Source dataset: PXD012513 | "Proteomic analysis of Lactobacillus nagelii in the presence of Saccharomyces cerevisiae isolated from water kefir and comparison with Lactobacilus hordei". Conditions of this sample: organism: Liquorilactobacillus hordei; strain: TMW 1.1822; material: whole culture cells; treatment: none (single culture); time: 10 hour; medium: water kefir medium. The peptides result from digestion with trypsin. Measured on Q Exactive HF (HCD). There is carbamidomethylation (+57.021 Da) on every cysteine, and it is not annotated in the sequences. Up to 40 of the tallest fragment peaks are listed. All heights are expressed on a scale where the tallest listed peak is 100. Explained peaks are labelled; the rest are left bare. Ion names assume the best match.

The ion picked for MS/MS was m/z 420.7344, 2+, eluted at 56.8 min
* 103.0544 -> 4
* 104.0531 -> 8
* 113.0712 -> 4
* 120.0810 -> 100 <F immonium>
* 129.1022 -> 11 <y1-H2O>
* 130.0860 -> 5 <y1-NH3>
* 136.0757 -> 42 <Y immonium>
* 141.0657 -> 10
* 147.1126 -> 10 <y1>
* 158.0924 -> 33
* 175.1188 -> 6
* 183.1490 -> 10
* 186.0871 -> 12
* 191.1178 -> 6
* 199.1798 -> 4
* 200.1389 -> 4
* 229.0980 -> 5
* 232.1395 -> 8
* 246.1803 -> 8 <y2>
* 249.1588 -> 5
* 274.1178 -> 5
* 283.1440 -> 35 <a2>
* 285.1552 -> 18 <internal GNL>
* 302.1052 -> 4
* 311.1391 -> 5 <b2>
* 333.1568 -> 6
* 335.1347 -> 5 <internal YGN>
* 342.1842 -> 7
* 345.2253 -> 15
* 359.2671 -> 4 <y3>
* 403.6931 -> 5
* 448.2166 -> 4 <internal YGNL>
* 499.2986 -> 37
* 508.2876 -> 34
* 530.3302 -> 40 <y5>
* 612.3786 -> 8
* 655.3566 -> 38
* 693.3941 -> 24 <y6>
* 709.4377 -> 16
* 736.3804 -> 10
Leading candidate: FYGNLVK
Posterior probability: 98%
Theoretical neutral mass: 839.4541 Da | Precursor mass error: +0.1 ppm | Cleavages seen: 5 of 6 | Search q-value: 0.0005 | From protein: Peptide ABC transporter permease (BSQ49_05395, A0A3Q8C9G3) | Location: 135-141 | Stretches of unproven order: G3-N4
Likely also present: NAFYIGR/2 at m/z 420.72, with 175.1188 [y1], 186.0871 [b2], 232.1395 [y2], 333.1568 [b3], 345.2253 [y3], 508.2876 [y4], 655.3566 [y5]